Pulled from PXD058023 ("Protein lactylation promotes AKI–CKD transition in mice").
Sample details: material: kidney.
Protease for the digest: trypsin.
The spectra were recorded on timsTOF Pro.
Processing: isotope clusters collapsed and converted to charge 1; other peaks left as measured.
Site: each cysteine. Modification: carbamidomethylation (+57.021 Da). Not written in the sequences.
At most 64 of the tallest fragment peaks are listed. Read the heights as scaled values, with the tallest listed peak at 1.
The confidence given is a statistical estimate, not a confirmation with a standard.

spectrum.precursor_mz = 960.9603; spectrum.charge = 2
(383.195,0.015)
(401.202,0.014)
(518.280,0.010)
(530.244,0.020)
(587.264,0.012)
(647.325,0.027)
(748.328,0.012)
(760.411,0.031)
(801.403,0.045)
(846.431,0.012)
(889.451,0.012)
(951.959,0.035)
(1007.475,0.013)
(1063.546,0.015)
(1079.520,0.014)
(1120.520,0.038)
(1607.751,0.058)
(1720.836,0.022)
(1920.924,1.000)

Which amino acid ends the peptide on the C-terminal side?
Residue: lysine (K).

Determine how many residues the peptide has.
Number of residues: 16.

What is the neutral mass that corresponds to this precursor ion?
1919.906 Da, from (m/z − 1.00728) × 2.

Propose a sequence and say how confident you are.
AELSEGK[hydroxyisobutyryl]CAELEEELK - 90%

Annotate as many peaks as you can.
y(4)	518.280
y(5)	647.325
y(6)	760.411
y(7)	889.451
y(9)	1120.520
y(13)	1607.751
y(14)	1720.836
b(4)	401.202
b(5)	530.244
b(6)	587.264
b(7)	801.403
b(4)-18	383.195
precursor-18(2+)	951.959
precursor	1920.924

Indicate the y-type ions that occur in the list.
y4, y5, y6, y7, y9, y13 and y14.

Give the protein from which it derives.
Tropomyosin alpha-1 chain (Tpm1, P58771), residues 183 to 198.

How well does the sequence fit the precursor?
A theoretical m/z of 960.9590 puts the error at +1.4 ppm.

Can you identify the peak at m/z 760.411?
The signal at m/z 760.411 is annotated y(6): the last 6 residues (LEEELK), charge 1+.